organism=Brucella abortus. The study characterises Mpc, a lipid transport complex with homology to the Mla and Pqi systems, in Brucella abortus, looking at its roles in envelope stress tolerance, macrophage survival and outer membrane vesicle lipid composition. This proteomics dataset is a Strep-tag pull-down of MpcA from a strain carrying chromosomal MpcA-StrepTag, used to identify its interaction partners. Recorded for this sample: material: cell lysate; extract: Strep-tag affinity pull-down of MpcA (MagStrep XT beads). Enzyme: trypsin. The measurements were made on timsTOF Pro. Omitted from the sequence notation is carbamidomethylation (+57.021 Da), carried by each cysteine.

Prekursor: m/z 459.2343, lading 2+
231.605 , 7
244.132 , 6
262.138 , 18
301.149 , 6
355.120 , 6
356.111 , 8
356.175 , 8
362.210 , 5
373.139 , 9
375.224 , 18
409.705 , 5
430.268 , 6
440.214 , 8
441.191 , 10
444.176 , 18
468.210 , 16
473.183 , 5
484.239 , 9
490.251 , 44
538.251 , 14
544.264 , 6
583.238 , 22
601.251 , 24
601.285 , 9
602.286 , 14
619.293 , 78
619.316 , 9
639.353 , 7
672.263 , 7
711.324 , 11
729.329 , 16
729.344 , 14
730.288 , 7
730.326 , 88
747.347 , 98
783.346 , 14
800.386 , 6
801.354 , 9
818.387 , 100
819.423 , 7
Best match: VAQEDLDK (very high)
Mods: none | Chemical formula: C38H64N10O16 | Cleavages seen: 6 of 7 | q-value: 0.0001 | Protein match: 3-isopropylmalate dehydratase small subunit (leuD, Q579A4) | Protein's organism: Brucella abortus | Neutral mass: 916.454 Da
Peak assignments: 262.138 y2, 375.224 y3, 490.251 y4, 619.293 y5, 747.347 y6, 818.387 y7, 409.705 y7++, 244.132 y2-H2O, 601.285 y5-H2O, 301.149 y5-H2O++, 729.344 y6-H2O, 730.326 y6-NH3, 800.386 y7-H2O, 801.354 y7-NH3